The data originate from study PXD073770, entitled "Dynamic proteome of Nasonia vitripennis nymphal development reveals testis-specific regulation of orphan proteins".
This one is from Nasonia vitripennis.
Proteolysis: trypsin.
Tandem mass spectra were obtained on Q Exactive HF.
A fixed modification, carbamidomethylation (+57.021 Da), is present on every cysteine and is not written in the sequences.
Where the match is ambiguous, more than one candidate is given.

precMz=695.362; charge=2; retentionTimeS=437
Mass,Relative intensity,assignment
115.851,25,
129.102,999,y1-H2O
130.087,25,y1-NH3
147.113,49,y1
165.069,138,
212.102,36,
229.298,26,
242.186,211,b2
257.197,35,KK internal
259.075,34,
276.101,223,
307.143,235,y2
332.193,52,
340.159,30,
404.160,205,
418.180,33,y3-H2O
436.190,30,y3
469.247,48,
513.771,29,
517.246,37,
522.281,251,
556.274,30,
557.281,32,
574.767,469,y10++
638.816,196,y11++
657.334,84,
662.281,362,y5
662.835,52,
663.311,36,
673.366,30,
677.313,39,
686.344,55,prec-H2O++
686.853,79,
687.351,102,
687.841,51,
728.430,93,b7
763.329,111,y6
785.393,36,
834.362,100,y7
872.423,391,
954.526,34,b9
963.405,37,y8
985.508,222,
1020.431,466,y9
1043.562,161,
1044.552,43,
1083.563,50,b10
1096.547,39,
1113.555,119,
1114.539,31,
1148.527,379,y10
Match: IKKGEATPEECK (fairly high)
Theoretical neutral mass: 1388.6970 Da | Bonds covered: 10 of 11 | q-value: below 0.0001 | Protein match: 60S ribosomal protein L13 (100116342, K7IV97) | Protein positions: 132-143 | Organism: Nasonia vitripennis | Precursor neutral mass: 1388.709 Da | Residues whose order the peaks leave open: P8-E9
Further peaks fit a co-eluting peptide: M[Oxidation]QQISQTSHGQK, charge 2, m/z 694.83; its peaks: 276.10 (b2); 332.19 (y3); 404.16 (b3); 517.25 (b4); 657.33 (y6); 785.39 (y7); 872.42 (y8); 985.51 (y9)